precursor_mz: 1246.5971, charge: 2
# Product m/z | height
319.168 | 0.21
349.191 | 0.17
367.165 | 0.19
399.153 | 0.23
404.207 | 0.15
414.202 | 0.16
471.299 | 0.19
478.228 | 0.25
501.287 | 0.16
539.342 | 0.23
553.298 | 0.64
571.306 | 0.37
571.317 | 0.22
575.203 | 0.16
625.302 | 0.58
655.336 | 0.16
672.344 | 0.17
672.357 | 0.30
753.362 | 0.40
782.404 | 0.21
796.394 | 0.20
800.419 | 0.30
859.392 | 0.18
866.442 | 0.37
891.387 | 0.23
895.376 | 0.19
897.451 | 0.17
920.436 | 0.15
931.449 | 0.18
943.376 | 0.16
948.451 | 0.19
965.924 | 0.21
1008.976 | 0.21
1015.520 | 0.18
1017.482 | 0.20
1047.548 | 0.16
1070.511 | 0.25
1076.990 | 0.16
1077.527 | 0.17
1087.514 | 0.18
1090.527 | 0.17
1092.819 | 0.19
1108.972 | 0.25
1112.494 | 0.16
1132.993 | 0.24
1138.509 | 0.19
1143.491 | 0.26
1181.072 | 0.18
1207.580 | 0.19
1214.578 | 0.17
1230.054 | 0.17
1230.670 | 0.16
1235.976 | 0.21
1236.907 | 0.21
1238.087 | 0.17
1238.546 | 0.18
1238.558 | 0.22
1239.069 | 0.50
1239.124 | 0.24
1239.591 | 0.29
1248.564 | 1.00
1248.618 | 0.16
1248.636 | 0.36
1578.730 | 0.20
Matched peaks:
553.298: b5-H2O
625.302: y5
753.362: y6
866.442: y7
571.306: b5
672.357: b6
800.419: b7
1070.511: b10-NH3
478.228: y4
1008.976: y18-H2O^2+
782.404: b7-H2O
1087.514: b10
349.191: y3
1238.087: prec-NH3^2+
655.336: b6-NH3
Interpretation: IDQTLTQDATGTM(+15.99)AYLQFEAMK
ID confidence: 90%
Mods: oxidation on M13 | Molecular formula: C107H170N26O38S2 | Calculated mass: 2491.1611 Da | Explained intensity: 30% | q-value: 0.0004 | Organism: Candidatus Lokiarchaeum | Measured neutral mass: 2491.180 Da | Residues the ladder does not order: I1-L5, D8-T10, G11-Y15, A20-K22

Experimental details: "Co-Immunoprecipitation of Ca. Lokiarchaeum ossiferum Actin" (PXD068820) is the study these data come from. Organism(s): Candidatus Lokiarchaeum ossiferum. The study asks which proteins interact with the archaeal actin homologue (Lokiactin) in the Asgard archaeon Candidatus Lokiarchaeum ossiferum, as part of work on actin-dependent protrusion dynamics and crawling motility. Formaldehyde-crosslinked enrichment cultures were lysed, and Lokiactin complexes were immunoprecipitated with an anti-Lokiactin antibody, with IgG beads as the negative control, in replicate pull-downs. The sample: material: formaldehyde-crosslinked cell lysate; treatment: anti-Lokiactin antibody pull-down; extract: immunoprecipitation, on-bead digest. Digested with trypsin. Note that the instrument was timsTOF HT.